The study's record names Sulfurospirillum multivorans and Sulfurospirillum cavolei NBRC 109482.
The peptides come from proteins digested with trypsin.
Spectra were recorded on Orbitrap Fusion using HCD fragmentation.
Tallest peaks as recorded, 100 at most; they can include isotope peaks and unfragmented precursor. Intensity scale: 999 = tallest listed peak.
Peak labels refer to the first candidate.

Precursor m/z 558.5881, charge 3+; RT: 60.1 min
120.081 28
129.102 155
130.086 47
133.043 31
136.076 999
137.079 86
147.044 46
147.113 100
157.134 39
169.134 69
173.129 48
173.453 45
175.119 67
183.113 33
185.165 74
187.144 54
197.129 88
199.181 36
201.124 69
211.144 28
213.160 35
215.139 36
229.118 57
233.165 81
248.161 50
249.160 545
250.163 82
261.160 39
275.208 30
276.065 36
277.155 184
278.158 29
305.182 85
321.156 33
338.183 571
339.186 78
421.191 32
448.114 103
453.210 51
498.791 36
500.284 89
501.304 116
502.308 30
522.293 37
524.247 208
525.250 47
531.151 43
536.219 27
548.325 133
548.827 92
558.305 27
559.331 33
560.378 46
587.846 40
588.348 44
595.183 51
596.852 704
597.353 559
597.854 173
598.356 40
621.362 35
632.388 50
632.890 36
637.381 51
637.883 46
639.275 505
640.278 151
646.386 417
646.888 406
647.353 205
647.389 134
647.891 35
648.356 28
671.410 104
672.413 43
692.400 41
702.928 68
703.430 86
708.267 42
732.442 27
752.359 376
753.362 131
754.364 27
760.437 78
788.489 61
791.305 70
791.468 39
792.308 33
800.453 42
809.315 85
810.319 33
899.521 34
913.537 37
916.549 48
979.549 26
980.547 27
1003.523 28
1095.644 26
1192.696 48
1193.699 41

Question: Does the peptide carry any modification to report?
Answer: Yes, it is modified: carbamidomethylation on C3.

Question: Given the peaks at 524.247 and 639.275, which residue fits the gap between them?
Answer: The peaks are 115.028 apart, matching aspartate (D) with residue mass 115.027.

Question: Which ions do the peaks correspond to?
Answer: immonium Y 136.076, y2 338.183, y5 639.275, y6 752.359, y4 524.247, y5 isotope 640.278, y6 isotope 753.362, internal-C[+57.0215]DGD 448.114, immonium Y isotope 137.079, b7 809.315, a2 233.165, y2 isotope 339.186, b7-H2O 791.305, y1 175.119, y3 453.210, y4 isotope 525.250, b6 708.267, b2 261.160, y2-NH3 321.156, b7-H2O isotope 792.308, b7 isotope 810.319, b3 421.191, immonium C(cam) 133.043, immonium F 120.081, b4 536.219, y6 2nd isotope 754.364

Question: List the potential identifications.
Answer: LFC[+57.0215]DGDTIIDADYR
P(correct): 0.99
Not ruled out: none found

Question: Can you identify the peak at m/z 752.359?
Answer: The ion y6 gives the peak at m/z 752.359; it corresponds to the last 6 residues (IDADYR), charge 1+.